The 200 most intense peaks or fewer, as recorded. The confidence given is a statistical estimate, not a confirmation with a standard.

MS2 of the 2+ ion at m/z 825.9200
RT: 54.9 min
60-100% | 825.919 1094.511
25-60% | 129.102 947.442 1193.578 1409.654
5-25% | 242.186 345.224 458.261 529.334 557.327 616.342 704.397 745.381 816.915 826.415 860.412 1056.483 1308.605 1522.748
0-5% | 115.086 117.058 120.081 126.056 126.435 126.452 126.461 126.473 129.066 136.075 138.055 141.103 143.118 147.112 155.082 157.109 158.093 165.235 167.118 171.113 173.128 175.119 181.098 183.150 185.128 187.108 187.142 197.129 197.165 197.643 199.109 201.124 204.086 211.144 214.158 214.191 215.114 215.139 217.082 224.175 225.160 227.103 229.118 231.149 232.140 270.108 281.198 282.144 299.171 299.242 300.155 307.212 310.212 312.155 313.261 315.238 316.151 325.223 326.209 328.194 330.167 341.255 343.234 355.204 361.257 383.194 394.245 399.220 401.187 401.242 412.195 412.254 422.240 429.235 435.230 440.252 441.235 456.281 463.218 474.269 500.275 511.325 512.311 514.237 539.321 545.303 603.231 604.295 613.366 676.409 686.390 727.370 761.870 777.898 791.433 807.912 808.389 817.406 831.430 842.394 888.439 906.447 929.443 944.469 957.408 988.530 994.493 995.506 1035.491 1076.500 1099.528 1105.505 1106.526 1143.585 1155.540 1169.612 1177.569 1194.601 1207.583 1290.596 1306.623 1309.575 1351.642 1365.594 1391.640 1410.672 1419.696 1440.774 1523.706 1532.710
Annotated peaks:
- imm. F, 120.081
- int LG-28, 143.118
- y1-18, 157.109
- y1-17, 158.093
- int LG, 171.113
- y1, 175.119
- int LT-28, 187.142
- int LT-18, 197.129
- a2, 214.191
- y2-17, 215.114
- int LT, 215.139
- int TD, 217.082
- b2-18, 224.175
- b2-17, 225.160
- y2, 232.140
- b2, 242.186
- int ELG-18, 282.144
- int ELG, 300.155
- int LTD-18, 312.155
- a3, 315.238
- int TDV, 316.151
- b3-18, 325.223
- b3-17, 326.209
- y3-17, 328.194
- int LTD, 330.167
- b3, 343.234
- y3, 345.224
- int LTDV, 429.235
- b4-18, 440.252
- b4-17, 441.235
- b4, 458.261
- int TDVF, 463.218
- y4, 474.269
- a5, 529.334
- b5-18, 539.321
- y5, 545.303
- b5, 557.327
- y6, 616.342
- b6-18, 686.390
- b6, 704.397
- y7-18, 727.370
- y7, 745.381
- y14(2+), 761.870
- b7, 791.433
- p-18(2+), 816.915
- p-17(2+), 817.406
- p(2+), 825.919
- p(2+) M+1, 826.415
- y8-18, 842.394
- y8, 860.412
- b8-18, 888.439
- b8, 906.447
- y9-18, 929.443
- y9, 947.442
- b9, 1035.491
- y10-18, 1076.500
- y10, 1094.511
- b10, 1106.526
- b11, 1177.569
- y11, 1193.578
- y12-18, 1290.596
- b12, 1306.623
- y12, 1308.605
- y13-18, 1391.640
- y13, 1409.654
- b13, 1419.696
- y14, 1522.748
Matches:
#1 KLTDVFSDEAAELGR (high)
Chemical formula: C71H115N19O26 | Theoretical neutral mass: 1649.8261 Da | Intensity explained: 82% | Measured neutral mass: 1649.825 Da | Specificity: one end was not made by the enzyme | Residues whose order the peaks leave open: none

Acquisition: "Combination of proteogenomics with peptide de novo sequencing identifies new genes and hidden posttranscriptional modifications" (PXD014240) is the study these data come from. Biological source: Sordaria macrospora. Protease used: trypsin.